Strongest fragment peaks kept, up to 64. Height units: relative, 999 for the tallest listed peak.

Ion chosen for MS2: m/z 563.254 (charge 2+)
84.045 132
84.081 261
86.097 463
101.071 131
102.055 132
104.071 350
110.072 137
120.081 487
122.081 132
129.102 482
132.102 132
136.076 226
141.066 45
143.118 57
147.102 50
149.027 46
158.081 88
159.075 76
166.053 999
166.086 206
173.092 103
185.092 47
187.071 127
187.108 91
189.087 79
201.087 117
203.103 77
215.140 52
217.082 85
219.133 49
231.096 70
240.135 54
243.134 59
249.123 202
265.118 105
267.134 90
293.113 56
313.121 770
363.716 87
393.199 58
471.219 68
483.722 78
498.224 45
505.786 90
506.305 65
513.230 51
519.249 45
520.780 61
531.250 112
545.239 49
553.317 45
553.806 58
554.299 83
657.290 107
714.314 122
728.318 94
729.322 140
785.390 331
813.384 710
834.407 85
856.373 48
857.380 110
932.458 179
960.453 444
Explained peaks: immonium E-H2O at 84.05, immonium Q at 101.07, immonium E at 102.06, immonium F at 120.08, a2 at 159.08, y1 at 166.05, b2 at 187.07, y2-CH4SO at 249.12, y2 at 313.12, precursor-CH4SO(2+) at 531.25, b6 at 657.29, b7 at 714.31, a8 at 785.39, b8 at 813.38, a9 at 932.46, b9 at 960.45
Proposed sequence: GEQRGEGVFM(ox) - 99%
PTMs: oxidation on M10 | Chemical formula: C46H72N14O17S | Calculated monoisotopic mass: 1124.4921 Da | Cleavages seen: 5 of 9 | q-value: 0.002 | Source protein: Dynein light chain Tctex-type protein 2B (DYNLT2B, Q8WW35) | Position in protein: 98-107 | Measured neutral mass: 1124.493 Da

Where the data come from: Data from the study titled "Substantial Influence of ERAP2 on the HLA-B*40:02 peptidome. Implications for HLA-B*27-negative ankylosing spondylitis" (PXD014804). Taxon: Homo sapiens. The sample: strain: HMy2.C1R transfected with HLA-B*40:02; material: B lymphoblastoid cells; extract: HLA class I-bound peptides (W6/32 immunoaffinity, acid elution). Digestion: none; peptides measured without protease treatment. Which instrument and fragmentation? Q Exactive and HCD.